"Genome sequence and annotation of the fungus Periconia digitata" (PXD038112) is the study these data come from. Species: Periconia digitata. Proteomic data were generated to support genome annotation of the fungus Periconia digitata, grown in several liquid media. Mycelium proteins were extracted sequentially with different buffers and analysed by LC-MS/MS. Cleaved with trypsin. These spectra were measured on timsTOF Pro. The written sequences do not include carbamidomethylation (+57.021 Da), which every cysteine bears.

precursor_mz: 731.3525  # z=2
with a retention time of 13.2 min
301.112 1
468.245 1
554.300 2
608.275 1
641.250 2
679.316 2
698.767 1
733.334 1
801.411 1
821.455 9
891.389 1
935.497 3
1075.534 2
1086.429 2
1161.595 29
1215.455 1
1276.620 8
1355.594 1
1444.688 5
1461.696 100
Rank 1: NADPENPAVHIER (prob. 0.90)
PTMs: none
Elemental formula: C61H96N20O22
Intensity explained: 89%
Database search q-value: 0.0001
Source protein: Hypervirulence associated protein TUDOR domain-containing protein (PDIGIT_LOCUS13147, A0A9W4XVX3)
Residues: 47-59
Residues the ladder does not order: N1-A2, P4-E5, P7-V9, H10-R13
Ion assignments:
* 1461.696 = parent
* 1161.595 = y10
* 821.455 = y7
* 1276.620 = y11
* 935.497 = y8
* 554.300 = y4
* 641.250 = b6
* 301.112 = b3